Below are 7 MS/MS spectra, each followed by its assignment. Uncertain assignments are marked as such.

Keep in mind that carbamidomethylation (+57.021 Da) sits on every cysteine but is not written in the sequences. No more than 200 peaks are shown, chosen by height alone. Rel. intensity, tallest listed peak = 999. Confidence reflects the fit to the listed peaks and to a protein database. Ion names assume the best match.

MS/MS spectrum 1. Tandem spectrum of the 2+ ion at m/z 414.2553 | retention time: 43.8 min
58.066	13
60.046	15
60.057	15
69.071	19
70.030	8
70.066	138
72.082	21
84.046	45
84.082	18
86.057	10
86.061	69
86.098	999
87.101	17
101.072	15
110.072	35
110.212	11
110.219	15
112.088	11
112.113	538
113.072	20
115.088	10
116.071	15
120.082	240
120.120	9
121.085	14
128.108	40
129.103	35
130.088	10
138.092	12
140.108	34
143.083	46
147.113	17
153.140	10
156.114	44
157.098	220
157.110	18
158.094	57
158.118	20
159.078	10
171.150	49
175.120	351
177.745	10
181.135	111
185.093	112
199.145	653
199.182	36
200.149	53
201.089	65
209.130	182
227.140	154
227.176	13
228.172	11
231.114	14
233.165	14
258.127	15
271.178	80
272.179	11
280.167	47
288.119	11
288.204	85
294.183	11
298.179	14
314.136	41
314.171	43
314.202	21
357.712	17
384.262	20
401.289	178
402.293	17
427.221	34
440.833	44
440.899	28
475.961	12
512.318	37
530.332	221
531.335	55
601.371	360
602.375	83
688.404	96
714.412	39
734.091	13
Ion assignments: y1 (175.12) | y2 (288.20) | y3 (401.29) | y4 (530.33) | y5 (601.37) | y6 (688.40) | b1 (140.11) | b2 (227.14) | b3 (298.18) | b4 (427.22) | y1-H2O (157.11) | y1-NH3 (158.09) | y2-NH3 (271.18) | y3-NH3 (384.26) | y4-H2O (512.32) | b2-H2O (209.13) | b3-H2O (280.17) | a1 (112.11) | a2 (199.15) | internal SA (159.08) | internal IL-CO (199.18) | internal AE (201.09) | internal IL (227.18) | internal SAE (288.12) | internal AEI (314.17) | immonium S (60.05) | immonium E-H2O (84.05) | immonium L/I (86.10) | immonium R-NH3 (112.09) | immonium L/I isotope (87.10) | a2 isotope (200.15) | y2-NH3 isotope (272.18) | y3 isotope (402.29) | y4 isotope (531.34) | y5 isotope (602.38)
Leading candidate: (+26.02)-LSAEILR
ID confidence: 90%
Next best: none in contention
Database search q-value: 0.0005 | Residues whose order the peaks leave open: none

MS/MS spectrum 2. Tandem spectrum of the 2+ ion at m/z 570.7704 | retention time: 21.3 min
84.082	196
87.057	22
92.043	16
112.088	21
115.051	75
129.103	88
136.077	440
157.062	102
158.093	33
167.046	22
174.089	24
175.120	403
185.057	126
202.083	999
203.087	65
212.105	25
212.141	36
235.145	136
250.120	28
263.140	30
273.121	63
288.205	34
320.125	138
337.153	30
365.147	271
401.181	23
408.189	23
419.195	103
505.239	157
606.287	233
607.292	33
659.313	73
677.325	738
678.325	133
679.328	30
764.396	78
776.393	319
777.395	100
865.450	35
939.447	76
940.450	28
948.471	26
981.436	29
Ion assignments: y1 (175.12) | y5 (505.24) | y6 (606.29) | y7 (677.33) | y8 (776.39) | b2 (202.08) | b3 (365.15) | y1-NH3 (158.09) | y2-NH3 (273.12) | y7-H2O (659.31) | b2-NH3 (185.06) | a2 (174.09) | a3 (337.15) | internal YV-CO (235.15) | internal YV (263.14) | immonium N (87.06) | immonium R-NH3 (112.09) | immonium Y (136.08) | b2 isotope (203.09) | y6 isotope (607.29) | y7 isotope (678.33) | y7 2nd isotope (679.33) | y8 isotope (777.40)
Leading candidate: SNYVATGSADR
ID confidence: 99%
Next best: none in contention
Chemical formula: C46H73N15O19 | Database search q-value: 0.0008 | Taxon: Homo sapiens | Residues whose order the peaks leave open: S1-N2, G7-D10

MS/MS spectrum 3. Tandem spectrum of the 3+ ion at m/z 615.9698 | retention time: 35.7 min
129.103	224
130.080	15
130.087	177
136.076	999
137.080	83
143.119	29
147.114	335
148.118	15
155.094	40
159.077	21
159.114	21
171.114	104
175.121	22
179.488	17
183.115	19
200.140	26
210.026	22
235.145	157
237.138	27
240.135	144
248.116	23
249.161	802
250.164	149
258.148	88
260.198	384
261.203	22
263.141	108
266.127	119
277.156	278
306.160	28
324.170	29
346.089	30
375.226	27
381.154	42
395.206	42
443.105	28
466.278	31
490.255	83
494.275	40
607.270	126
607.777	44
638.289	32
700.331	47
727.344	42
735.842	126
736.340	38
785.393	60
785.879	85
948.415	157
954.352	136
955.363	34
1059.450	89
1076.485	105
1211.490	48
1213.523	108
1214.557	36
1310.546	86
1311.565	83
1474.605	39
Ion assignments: y1 (147.11) | y2 (260.20) | y3 (375.23) | y4 (490.26) | y8 (948.42) | y9 (1076.49) | y10 (1213.52) | y10++ (607.27) | y12++ (700.33) | y13++ (735.84) | y14++ (785.39) | b2 (277.16) | y1-H2O (129.10) | y1-NH3 (130.09) | y9-NH3 (1059.45) | b13-H2O++ (727.34) | a2 (249.16) | internal VA-CO (143.12) | internal AS (159.08) | internal VA (171.11) | internal YV-CO (235.15) | internal VH (237.14) | internal VAS-H2O (240.14) | internal VAS (258.15) | internal YV (263.14) | internal HQ (266.13) | internal SVH-H2O (306.16) | internal SVH (324.17) | internal S(+27.99)DD (346.09) | internal HQD (381.15) | internal ASVH (395.21) | immonium Y (136.08) | immonium Y isotope (137.08) | y1 isotope (148.12) | a2 isotope (250.16) | y2 isotope (261.20) | y10++ isotope (607.78) | y13++ isotope (736.34)
Leading candidate: IYVASVHQDLS(+27.99)DDDIK
ID confidence: 85%
Next best: anything else [15%]
Chemical formula: C80H124N20O30 | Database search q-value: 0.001 | Taxon: Homo sapiens | Residues whose order the peaks leave open: I1-Y2, S5-V6, D9-D12

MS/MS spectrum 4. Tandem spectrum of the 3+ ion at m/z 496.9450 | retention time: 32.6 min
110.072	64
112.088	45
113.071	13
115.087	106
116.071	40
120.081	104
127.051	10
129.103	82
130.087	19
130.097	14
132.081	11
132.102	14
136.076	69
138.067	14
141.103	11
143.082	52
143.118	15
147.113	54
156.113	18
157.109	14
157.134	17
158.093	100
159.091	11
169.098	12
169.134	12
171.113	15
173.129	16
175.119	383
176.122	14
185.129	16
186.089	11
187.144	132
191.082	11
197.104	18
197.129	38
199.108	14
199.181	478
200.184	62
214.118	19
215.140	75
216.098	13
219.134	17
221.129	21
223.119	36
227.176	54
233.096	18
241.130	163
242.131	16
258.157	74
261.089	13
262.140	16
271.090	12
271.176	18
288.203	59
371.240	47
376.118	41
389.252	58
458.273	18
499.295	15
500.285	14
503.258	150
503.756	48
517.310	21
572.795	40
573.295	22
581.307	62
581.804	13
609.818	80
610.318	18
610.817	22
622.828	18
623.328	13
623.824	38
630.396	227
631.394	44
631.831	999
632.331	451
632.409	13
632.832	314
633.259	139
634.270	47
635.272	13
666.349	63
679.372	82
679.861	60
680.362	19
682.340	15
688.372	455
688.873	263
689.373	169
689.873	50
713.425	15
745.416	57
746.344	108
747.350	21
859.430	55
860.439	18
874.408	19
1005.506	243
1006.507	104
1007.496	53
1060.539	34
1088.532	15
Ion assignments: y1 (175.12) | y2 (288.20) | y3 (389.25) | y4 (517.31) | y5 (630.40) | y6 (745.42) | y8 (1005.51) | y8++ (503.26) | y9++ (581.31) | y10++ (631.83) | y11++ (688.37) | b2 (227.18) | b7 (859.43) | y1-H2O (157.11) | y1-NH3 (158.09) | y2-NH3 (271.18) | y3-H2O (371.24) | y4-H2O (499.30) | y4-NH3 (500.29) | y9-NH3++ (572.80) | y10-H2O++ (622.83) | y11-H2O++ (679.37) | y11-NH3++ (679.86) | a2 (199.18) | internal IT-CO (187.14) | internal IT-H2O (197.13) | internal IT (215.14) | internal PM(+31.99)-CO (233.10) | internal TR (258.16) | internal PM(+31.99) (261.09) | internal PM(+31.99)D (376.12) | immonium R-NH3 (112.09) | y1 isotope (176.12) | a2 isotope (200.18) | y8++ isotope (503.76) | y9-NH3++ isotope (573.30) | y9++ isotope (581.80) | y10-H2O++ isotope (623.33) | y5 isotope (631.39) | y10++ isotope (632.33) | y10++ 2nd isotope (632.83) | y11-NH3++ isotope (680.36) | y11++ isotope (688.87) | y11++ 2nd isotope (689.37) | y11++ 3rd isotope (689.87) | b7 isotope (860.44) | y8 isotope (1006.51)
Leading candidate: IITRPM(+31.99)DLQTLR
ID confidence: 90%
Next best: none in contention
Chemical formula: C63H113N19O20S | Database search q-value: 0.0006 | Residues whose order the peaks leave open: P5-M6

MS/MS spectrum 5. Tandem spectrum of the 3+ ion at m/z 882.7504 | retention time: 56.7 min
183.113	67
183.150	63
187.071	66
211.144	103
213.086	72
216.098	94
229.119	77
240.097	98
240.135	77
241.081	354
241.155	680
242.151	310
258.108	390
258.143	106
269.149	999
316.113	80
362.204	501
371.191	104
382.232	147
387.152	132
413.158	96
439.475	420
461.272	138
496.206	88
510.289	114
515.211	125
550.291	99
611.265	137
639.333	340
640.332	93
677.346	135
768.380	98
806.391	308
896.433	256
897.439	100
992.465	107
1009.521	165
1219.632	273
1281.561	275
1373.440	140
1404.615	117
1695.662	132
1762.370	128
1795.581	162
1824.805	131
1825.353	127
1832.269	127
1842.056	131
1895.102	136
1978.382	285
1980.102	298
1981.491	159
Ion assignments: y3 (362.20) | y4 (461.27) | y6 (677.35) | y7 (806.39) | y11 (1281.56) | b2 (269.15) | b3 (382.23) | b4 (510.29) | b5 (639.33) | b6 (768.38) | b7 (896.43) | b8 (1009.52) | y2-NH3 (258.14) | a2 (241.16) | internal SQ (216.10) | internal EV (229.12) | internal QE-H2O (240.10) | internal IQ (242.15) | internal QE (258.11) | internal IQE (371.19) | internal QEE (387.15) | internal QEEQ (515.21) | b5 isotope (640.33) | b7 isotope (897.44)
Leading candidate: (+26.02)-ELIQEEQIQEVECSVESEVSQK
ID confidence: 90%
Next best: none in contention
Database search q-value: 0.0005 | Residues whose order the peaks leave open: E1-L2, Q9-V11, E12-V15, S17-E18, S20-K22

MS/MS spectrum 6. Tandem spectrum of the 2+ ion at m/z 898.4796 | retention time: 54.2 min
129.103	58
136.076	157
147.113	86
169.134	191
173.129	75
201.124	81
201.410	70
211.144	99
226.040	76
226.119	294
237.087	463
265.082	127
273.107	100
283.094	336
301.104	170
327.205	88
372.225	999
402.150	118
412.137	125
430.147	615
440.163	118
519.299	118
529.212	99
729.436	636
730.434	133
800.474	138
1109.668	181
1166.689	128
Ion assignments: y1 (147.11) | y3 (372.23) | y4 (519.30) | y6 (729.44) | y7 (800.47) | y10 (1109.67) | y11 (1166.69) | b2 (301.10) | b3 (430.15) | b4 (529.21) | y1-H2O (129.10) | b2-H2O (283.09) | b3-H2O (412.14) | a2 (273.11) | a3 (402.15) | internal VT-CO (173.13) | internal VT (201.12) | internal PL (211.14) | internal PQ (226.12) | y6 isotope (730.43)
Leading candidate: (+42.01)-EEEVTGPVIAPLFPQK
ID confidence: 80%
Next best: anything else [20%]

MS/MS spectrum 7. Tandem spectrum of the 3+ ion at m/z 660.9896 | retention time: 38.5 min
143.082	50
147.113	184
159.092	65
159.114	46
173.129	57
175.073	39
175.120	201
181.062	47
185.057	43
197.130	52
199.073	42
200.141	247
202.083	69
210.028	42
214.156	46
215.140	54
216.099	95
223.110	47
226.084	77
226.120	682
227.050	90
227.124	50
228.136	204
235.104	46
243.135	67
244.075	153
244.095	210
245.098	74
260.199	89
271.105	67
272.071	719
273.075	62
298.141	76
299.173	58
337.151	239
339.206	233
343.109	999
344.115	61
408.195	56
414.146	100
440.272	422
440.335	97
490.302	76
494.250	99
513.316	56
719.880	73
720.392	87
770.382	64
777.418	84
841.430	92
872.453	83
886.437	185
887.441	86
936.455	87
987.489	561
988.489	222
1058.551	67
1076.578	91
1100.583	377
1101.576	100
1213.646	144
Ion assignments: y1 (175.12) | y4 (490.30) | y8 (886.44) | y9 (987.49) | y9++ (494.25) | y10 (1100.58) | y11 (1213.65) | y13++ (719.88) | b2 (272.07) | b3 (343.11) | b4 (414.15) | a2 (244.08) | internal AA (143.08) | internal IT-H2O (197.13) | internal IT (215.14) | internal PQ (226.12) | internal AEP (298.14) | internal PQI (339.21) | internal PQ isotope (227.12) | b2 isotope (273.08) | b3 isotope (344.12) | y8 isotope (887.44) | y9 isotope (988.49)
Leading candidate: CQ(-17.03)AAEPQIITGSHDTTIR
ID confidence: 75%
Next best: anything else [25%]

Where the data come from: The sample is from Homo sapiens. Recorded for this sample: strain: Flp-In T-REx HEK293; material: cell lysate; genotype: stable expression of EGFP-CALCOCO1; treatment: bait: EGFP-CALCOCO1; extract: GFP immunoprecipitate. The proteins were cleaved with trypsin. The mass spectrometer used was Q Exactive, with HCD as the fragmentation method.